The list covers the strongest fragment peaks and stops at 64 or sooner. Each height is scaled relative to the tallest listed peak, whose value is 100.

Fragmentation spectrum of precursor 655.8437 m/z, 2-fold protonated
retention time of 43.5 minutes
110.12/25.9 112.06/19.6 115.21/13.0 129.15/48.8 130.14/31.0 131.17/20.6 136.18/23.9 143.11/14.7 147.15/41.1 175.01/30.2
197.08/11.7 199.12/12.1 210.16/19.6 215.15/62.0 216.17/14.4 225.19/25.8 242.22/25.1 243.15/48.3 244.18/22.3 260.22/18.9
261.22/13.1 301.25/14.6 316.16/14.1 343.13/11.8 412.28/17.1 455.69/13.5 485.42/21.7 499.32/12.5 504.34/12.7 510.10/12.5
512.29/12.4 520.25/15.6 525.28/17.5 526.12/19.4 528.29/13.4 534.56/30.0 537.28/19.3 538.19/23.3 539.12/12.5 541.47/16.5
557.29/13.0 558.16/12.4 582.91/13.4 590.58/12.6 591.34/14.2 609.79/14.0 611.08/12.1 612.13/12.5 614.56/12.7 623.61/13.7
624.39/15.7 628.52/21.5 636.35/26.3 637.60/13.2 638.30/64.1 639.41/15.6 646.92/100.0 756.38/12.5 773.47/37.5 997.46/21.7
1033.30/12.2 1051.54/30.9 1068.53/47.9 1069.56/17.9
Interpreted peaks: y1 +K at 147.15, y2 +L at 260.22, y5 +GGY at 537.28, y6 +V at 636.35, y7 +H at 773.47, y9 +SH at 997.46, y9 2+ at 499.32, y10 +A at 1068.53, y11 2+ +L at 591.34, b2 +EL at 243.15, b5 +ASH at 538.19, b10 at 1051.54, y1-H2O at 129.15, y2-H2O at 242.22, b2-H2O at 225.19, a2 at 215.15, b5-H2O or y5-NH3 at 520.25, b7-H2O or y7-NH3 at 756.38, prec-H2O 2+ at 646.92, imm. H at 110.12, imm. Y at 136.18, y10 M+1 at 1069.56
Candidate: ELASHHVGGYLK (prob. 0.99)
Elemental formula: C59H91N17O17
Calculated mass: 1309.6779 Da
Precursor mass error: -3.8 ppm
Matched intensity: 49%
Cleavages seen: 8 of 11
Observed mass: 1309.673 Da
Order taken from the database: S4-H5, G8-Y10

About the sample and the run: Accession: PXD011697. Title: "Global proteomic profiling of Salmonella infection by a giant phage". Taxon: Salmonella phage SPN3US. Recorded for this sample: material: cells; medium: M9CA medium with glucose. The proteins had been digested by trypsin. MS/MS acquired on Orbitrap Fusion Lumos. Fragment masses are of low resolution, good to about 0.5 m/z.